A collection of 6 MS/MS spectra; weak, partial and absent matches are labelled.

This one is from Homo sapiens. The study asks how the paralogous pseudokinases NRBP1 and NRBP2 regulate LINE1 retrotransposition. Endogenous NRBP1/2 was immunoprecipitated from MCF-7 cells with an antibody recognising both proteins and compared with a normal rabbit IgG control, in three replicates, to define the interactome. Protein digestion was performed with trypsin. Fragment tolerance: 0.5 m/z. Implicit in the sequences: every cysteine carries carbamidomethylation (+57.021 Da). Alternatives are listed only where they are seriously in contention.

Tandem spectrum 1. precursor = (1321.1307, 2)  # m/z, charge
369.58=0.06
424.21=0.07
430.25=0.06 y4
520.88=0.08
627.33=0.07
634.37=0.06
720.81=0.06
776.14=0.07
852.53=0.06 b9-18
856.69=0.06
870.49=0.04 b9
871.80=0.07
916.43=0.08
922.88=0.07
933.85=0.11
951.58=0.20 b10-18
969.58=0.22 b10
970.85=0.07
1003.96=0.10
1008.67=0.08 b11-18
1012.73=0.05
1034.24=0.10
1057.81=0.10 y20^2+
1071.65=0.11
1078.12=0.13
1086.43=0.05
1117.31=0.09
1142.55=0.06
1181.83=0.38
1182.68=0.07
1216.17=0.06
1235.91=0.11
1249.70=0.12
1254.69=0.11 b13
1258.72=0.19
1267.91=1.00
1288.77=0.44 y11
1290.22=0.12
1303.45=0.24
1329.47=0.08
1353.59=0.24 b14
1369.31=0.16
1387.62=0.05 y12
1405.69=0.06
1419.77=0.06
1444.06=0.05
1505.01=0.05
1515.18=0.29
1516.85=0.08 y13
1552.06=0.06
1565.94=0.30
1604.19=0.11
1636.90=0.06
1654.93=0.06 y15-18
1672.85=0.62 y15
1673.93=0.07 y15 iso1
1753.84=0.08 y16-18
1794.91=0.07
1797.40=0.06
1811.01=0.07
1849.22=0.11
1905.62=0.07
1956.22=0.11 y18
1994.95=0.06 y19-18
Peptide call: LEGDLTGPSVGVEVP(+15.99)DVELECPDAK [very low]; else LEGDLTGPSVGVEVPDVELECP(+15.99)DAK [very low]
The peaks do not settle the modification site.

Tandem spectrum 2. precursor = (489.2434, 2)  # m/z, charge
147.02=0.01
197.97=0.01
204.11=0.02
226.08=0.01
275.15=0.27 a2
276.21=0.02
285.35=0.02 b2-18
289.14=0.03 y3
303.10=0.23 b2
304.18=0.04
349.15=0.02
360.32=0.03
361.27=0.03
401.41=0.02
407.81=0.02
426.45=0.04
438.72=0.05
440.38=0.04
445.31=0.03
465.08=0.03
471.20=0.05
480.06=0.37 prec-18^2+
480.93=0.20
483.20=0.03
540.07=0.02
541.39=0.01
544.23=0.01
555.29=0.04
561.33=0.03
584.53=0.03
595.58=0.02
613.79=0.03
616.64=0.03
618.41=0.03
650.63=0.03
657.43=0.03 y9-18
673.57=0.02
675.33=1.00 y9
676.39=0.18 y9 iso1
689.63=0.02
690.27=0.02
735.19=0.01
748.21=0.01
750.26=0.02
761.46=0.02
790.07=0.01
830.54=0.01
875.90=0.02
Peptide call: (+26.02)-YLGGSGGAGGR [low]

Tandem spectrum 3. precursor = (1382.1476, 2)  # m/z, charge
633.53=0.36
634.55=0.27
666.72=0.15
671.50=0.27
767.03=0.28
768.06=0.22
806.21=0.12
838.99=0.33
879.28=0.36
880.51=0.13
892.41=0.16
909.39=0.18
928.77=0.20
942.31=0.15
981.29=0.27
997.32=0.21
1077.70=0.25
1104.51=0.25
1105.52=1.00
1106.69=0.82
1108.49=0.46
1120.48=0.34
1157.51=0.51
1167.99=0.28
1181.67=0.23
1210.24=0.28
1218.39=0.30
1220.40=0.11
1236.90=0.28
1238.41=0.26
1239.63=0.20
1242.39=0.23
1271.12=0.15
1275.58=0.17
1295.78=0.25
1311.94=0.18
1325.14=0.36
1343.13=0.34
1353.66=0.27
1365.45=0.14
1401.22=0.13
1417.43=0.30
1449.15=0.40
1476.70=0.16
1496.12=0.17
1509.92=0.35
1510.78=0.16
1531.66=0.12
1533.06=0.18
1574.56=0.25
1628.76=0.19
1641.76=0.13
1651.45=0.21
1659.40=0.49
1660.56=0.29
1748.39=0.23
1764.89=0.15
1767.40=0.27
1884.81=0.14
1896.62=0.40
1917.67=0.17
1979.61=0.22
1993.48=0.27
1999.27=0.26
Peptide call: not identified

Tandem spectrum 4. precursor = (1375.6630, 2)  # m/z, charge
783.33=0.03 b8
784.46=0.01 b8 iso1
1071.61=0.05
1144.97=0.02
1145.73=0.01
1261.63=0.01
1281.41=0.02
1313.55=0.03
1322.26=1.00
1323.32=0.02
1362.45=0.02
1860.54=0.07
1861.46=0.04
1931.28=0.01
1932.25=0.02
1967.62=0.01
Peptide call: APSVFPLAP(+15.99)CCGDTPSSTVTLGCLVK [very low]

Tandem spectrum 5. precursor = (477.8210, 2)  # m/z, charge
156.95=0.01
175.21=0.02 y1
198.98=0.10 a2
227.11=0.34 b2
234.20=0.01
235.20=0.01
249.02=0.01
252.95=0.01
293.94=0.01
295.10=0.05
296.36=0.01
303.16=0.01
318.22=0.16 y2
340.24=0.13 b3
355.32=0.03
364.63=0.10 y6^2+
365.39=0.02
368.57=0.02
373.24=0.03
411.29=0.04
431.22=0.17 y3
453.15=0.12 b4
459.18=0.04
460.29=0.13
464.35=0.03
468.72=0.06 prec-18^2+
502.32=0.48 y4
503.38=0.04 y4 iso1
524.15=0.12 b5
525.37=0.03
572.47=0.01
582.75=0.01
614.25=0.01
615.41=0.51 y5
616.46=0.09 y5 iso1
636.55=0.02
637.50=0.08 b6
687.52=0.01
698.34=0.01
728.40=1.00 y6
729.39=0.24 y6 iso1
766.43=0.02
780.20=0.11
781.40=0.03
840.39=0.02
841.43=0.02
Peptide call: LLILALE(+14.02)R [high]
Calculated mass: 953.6274 Da | Error: +0.1 ppm | Protein: Pre-mRNA-processing-splicing factor 8 (PRPF8, Q6P2Q9) | Residues: 838-845 | Species: Homo sapiens

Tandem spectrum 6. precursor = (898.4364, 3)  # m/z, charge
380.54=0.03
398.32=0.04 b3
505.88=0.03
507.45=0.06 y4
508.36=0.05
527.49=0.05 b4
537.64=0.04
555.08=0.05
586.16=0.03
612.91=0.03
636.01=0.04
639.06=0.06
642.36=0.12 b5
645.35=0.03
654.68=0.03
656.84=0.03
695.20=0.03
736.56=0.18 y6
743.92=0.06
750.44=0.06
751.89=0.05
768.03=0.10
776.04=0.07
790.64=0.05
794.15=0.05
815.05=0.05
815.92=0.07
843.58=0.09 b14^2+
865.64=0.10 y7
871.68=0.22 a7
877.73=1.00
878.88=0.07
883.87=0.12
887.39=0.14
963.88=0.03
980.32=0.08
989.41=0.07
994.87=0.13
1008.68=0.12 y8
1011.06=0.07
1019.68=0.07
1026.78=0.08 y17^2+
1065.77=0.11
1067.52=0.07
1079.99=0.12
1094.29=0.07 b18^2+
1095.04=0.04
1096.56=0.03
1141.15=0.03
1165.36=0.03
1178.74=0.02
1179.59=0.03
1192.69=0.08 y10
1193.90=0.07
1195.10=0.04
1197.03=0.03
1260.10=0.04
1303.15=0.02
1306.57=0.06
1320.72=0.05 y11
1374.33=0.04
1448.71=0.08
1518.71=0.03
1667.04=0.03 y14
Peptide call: RLQEDKEQM(+15.99)AQQLAE(+14.02)ETQGFQR [moderate]; else RLQEDKEQM(+15.99)AQQLAEE(+14.02)TQGFQR [very low]
The peaks do not settle the modification site.